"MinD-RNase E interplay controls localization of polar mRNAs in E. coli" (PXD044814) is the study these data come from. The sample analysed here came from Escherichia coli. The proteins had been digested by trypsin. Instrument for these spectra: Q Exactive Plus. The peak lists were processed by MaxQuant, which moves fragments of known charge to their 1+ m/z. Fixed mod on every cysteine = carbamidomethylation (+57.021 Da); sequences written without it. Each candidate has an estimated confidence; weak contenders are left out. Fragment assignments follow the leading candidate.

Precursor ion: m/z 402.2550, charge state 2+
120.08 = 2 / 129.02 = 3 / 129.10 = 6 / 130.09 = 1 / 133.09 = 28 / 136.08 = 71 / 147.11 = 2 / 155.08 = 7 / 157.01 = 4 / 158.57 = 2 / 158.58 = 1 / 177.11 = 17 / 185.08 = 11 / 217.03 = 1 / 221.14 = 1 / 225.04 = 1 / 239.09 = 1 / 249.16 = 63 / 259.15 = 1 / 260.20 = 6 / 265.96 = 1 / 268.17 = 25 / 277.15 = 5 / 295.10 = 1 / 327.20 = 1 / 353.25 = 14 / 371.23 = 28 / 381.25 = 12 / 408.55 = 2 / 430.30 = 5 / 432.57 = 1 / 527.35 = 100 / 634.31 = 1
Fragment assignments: y1 +K = 147.11 | y2 +I = 260.20 | y4 +GL = 430.30 | y5 +P = 527.35 | b2 +YL = 277.15 | y1-H2O = 129.10 | y1-NH3 = 130.09 | a2 = 249.16 | int PG = 155.08 | int LPG = 268.17 | int LPGL = 381.25 | immonium Y = 136.08
Ranked matches:
  YLPGLIK (prob. 0.85)
Modifications: none | Calculated mass: 802.4953 Da | Precursor mass error: +0.2 ppm | Explained intensity: 71% | Backbone bonds with an ion: 4 of 6 | Protein: Periplasmic beta-glucosidase (bglX, P33363) | Location: 327-333 | Observed mass: 802.495 Da | Residues the ladder does not order: Y1-L2, G4-L5